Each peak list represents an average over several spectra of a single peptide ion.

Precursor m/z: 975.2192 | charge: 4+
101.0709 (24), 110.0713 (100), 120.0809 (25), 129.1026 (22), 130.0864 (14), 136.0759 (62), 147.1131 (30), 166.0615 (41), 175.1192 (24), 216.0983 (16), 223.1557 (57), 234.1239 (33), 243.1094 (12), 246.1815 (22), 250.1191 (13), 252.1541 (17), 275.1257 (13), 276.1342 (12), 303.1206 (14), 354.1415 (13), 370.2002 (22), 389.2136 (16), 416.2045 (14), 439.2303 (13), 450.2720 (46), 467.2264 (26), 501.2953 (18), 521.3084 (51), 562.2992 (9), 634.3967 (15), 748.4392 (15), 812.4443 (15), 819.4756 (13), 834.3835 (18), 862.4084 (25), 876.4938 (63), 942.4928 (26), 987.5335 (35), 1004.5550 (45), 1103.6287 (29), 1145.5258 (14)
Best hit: LHHIM[+15.9949]LDIHHAC[+57.0215]VEHGGEGEQTNYVQGANIAGFVK
Est. probability: 0.90
Molecular formula: C169H257N51O52S2; Matched intensity: 73%; Bonds covered: 11 of 34; Organism: Escherichia coli; Order not fixed by the main ion series: L1-I4, M5-Y24, G32-F33
Fragment assignments: y1 at 147.1131; y2 at 246.1815; y4 at 450.2720; y5 at 521.3084; y6 at 634.3967; y7 at 748.4392; y8 at 819.4756; y9 at 876.4938; y10 at 1004.5550; y11 at 1103.6287; b4 at 501.2953; y1-H2O at 129.1026; y1-NH3 at 130.0864; y10-NH3 at 987.5335; b3-H2O at 370.2002; b7-CH4SO at 812.4443; a2 at 223.1557; internal TN at 216.0983; internal GAN at 243.1094; internal HH at 275.1257; internal AGF at 276.1342; internal IAGF at 389.2136; imm. Q at 101.0709; imm. H at 110.0713; imm. F at 120.0809; imm. Y at 136.0759

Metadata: Organism: Escherichia coli. Precursors were fragmented using HCD.